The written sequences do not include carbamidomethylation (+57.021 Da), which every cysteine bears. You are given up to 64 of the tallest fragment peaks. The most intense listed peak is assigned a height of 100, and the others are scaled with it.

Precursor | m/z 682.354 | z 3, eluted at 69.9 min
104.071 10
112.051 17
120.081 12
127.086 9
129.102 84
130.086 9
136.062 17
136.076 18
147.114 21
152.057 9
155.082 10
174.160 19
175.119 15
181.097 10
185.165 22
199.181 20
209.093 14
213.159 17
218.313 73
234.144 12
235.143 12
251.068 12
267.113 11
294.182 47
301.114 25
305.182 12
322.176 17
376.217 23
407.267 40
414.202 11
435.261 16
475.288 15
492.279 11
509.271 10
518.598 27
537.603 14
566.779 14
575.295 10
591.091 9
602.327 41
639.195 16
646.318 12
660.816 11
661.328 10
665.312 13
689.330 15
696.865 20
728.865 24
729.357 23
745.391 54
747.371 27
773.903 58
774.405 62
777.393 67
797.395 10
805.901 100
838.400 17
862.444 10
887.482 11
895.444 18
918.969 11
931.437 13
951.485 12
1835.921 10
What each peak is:
147.114 → y1
234.144 → y2
305.182 → y3
376.217 → y4
475.288 → y5
728.865 → y13^2
777.393 → y14^2
805.901 → y15^2
862.444 → y16^2
575.295 → y16^3
209.093 → b2
322.176 → b3
435.261 → b4
492.279 → b5
129.102 → y1-H2O
130.086 → y1-NH3
696.865 → y13-CH4SO^2
745.391 → y14-CH4SO^2
773.903 → y15-CH4SO^2
797.395 → y15-NH3^2
181.097 → a2
294.182 → a3
407.267 → a4
774.405 → y15-CH4SO^2+i
Candidate: (-17.03)-QPLLGPPESM(+15.99)REHVVAASK, probability 0.99
Formula: C89H145N25O28S
Theoretical neutral mass: 2044.0412 Da
Explained intensity: 53%
Bonds covered: 10 of 18
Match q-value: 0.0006
Residues whose order the peaks leave open: Q1-P2, P7-V14

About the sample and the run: The analysed material came from Homo sapiens. The sample: material: induced regulatory CD4+ T cells; treatment: UV crosslinking; extract: oligo-dT RNA interactome capture eluate, RNase treated. Digest: trypsin. Acquired on Q Exactive HF with HCD.